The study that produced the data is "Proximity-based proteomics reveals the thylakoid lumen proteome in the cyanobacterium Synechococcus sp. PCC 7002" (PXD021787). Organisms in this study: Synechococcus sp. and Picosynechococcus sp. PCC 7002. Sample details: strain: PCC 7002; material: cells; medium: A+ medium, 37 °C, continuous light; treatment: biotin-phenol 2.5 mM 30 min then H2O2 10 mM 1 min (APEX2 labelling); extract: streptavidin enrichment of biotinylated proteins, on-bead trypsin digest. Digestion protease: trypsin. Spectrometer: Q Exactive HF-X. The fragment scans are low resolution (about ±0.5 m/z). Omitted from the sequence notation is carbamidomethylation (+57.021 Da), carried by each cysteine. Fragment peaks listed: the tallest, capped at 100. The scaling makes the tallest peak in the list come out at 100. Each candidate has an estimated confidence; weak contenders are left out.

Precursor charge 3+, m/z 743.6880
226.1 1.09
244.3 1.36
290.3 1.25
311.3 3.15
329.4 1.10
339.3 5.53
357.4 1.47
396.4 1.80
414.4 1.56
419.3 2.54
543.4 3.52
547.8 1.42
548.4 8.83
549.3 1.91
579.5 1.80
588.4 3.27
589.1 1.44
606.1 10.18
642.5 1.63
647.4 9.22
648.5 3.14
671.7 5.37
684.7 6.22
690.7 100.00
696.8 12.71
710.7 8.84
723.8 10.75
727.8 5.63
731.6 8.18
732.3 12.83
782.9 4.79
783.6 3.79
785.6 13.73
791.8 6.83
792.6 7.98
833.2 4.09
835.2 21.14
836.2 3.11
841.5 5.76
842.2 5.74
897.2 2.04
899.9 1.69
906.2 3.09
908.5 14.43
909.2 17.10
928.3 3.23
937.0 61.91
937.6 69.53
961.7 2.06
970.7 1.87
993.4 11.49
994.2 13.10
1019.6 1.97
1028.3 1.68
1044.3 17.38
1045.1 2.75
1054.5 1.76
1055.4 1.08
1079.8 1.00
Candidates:
1. AATLGFVDLMREDYVEEDR (99%)
Modified residues: none
Elemental formula: C96H149N25O34S
Calculated monoisotopic mass: 2228.0419 Da
Precursor error: +0.1 ppm
Share of listed intensity explained: 60%
Bonds covered: 13 of 18
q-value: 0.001
Source protein: Ribulose bisphosphate carboxylase large chain (cbbL, Q44176)
Observed mass: 2228.042 Da
Ion assignments: {"y3": 419.3, "y4": 548.4, "y5": 647.4, "y11++": 727.8, "y12++": 785.6, "y13++": 835.2, "y14++": 908.5, "y15++": 937.0, "y16++": 993.4, "y17++": 1044.3, "b10": 1019.6, "b11++": 588.4, "b13++": 710.7, "b14++": 791.8, "b15++": 841.5, "b16++": 906.2, "b4-H2O": 339.3, "b6-H2O": 543.4, "b14-H2O++": 782.9, "b16-H2O++": 897.2, "y9++ or y14+++": 606.1, "y17-H2O+++ or y17-NH3+++": 690.7, "y4 13C": 549.3, "y5 13C": 648.5}